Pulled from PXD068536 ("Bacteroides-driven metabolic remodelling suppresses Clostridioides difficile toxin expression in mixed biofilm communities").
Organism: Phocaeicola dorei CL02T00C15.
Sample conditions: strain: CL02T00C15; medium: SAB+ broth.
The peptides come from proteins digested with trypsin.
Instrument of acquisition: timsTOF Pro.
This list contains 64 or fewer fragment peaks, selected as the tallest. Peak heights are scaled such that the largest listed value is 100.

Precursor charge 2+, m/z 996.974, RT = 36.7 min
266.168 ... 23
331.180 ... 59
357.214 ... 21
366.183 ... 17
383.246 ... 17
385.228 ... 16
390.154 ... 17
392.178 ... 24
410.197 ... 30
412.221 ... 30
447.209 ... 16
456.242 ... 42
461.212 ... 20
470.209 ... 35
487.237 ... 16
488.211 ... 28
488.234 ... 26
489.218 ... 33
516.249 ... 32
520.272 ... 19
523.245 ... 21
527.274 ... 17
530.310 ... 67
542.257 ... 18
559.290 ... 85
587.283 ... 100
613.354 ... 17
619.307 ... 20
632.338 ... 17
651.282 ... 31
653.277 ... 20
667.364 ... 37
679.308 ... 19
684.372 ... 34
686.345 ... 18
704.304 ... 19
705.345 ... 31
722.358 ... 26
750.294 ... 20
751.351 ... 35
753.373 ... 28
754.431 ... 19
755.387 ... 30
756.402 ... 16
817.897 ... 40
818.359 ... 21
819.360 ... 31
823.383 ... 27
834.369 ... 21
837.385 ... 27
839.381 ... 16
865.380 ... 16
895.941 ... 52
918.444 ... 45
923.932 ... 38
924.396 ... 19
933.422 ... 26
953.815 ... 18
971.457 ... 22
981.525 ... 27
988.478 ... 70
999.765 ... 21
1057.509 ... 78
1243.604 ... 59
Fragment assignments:
* 383.25 = y3
* 470.21 = b5-H2O
* 488.21 = b5
* 530.31 = y4
* 559.29 = a6
* 587.28 = b6
* 667.36 = y5
* 753.37 = y13++
* 817.90 = y14++
* 819.36 = b8-H2O
* 837.39 = b8
* 895.94 = y16++
* 918.44 = b9-H2O
* 923.93 = b17++
* 988.48 = precursor-NH3++
* 1057.51 = y9
* 1243.60 = y11
Proposed sequence: AMGVEVYSVSTDSHFVHK, 99%
Modifications: none | Calculated monoisotopic mass: 1991.9411 Da | Matched intensity: 43% | Cleavages seen: 11 of 17 | Source protein: Alkyl hydroperoxide reductase C (ahpC, A0A076IYD0) | Protein positions: 64-81 | Organism: Phocaeicola dorei | Precursor neutral mass: 1991.933 Da | Residues whose order the peaks leave open: A1-M2, G3-V4, S10-S13, V16-H17